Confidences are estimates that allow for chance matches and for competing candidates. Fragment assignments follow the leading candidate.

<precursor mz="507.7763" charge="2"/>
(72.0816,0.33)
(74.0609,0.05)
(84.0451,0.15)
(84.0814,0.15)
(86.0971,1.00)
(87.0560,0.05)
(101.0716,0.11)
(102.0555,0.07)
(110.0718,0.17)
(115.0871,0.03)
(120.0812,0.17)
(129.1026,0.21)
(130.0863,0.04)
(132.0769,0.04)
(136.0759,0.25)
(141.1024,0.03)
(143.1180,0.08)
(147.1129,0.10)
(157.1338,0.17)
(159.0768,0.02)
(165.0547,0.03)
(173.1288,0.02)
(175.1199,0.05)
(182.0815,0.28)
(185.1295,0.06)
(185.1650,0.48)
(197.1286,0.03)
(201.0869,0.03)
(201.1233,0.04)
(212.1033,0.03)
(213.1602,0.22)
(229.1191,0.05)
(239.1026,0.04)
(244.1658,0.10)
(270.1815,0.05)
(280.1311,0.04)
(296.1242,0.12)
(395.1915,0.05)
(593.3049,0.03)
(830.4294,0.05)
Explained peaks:
ion	m/z
y1	147.1129
y2	244.1658
y8	830.4294
b2	185.1295
y1-H2O	129.1026
y1-NH3	130.0863
a2	157.1338
imm V	72.0816
imm T	74.0609
imm K-NH3	84.0814
imm L/I	86.0971
Proposed sequence: LAGTVDDVPK
Confidence: 40%
Observed mass: 1013.538 Da

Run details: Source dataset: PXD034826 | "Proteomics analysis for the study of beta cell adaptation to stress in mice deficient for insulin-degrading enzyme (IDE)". The sample derives from Mus musculus. The sample: strain: NOD; material: pancreatic islets. The digestion used trypsin. Acquired on timsTOF. Processing: isotope clusters collapsed and converted to charge 1; other peaks left as measured.